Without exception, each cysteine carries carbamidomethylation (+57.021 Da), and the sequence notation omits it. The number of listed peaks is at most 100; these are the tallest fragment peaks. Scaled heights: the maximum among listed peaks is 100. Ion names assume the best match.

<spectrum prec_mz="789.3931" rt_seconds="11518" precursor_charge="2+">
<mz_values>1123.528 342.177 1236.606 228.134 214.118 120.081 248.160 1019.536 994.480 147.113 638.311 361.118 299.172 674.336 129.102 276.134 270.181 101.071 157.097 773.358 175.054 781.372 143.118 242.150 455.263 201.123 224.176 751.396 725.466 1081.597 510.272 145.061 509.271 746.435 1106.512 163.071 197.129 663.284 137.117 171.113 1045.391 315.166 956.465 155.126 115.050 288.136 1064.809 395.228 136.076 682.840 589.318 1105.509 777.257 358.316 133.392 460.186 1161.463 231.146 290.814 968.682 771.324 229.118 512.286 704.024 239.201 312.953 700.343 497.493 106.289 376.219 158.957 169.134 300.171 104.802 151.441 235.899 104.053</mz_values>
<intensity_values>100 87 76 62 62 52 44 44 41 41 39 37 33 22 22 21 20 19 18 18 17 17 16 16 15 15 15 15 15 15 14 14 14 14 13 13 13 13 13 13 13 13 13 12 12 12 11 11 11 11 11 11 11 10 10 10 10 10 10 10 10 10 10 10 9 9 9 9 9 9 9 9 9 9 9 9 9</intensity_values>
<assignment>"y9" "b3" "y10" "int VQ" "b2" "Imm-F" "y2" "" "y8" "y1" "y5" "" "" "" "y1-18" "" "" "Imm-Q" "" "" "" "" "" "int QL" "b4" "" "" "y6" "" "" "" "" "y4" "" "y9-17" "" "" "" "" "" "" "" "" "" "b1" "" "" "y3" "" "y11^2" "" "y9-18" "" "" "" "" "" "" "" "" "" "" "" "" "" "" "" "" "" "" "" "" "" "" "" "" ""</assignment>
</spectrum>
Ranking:
#1 (carb)-AVQLENELENFTK - near certain, 99%
Modified residues: carbamylation on the N-terminus
Monoisotopic mass: 1576.7733 Da
Intensity explained: 50%
Backbone bonds with an ion: 11 of 12
Species: Homo sapiens
Order not fixed by the main ion series: N6-E7

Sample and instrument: Derived from Homo sapiens. Conditions of this sample: material: cells; strain: 143B.TK- and its rho0 derivative (mixed); method: SILAC labelling, Q Exactive; silac mix: rho0 cells versus parental 143B.TK- cells. Proteins were proteolysed with trypsin. Fragmented by HCD.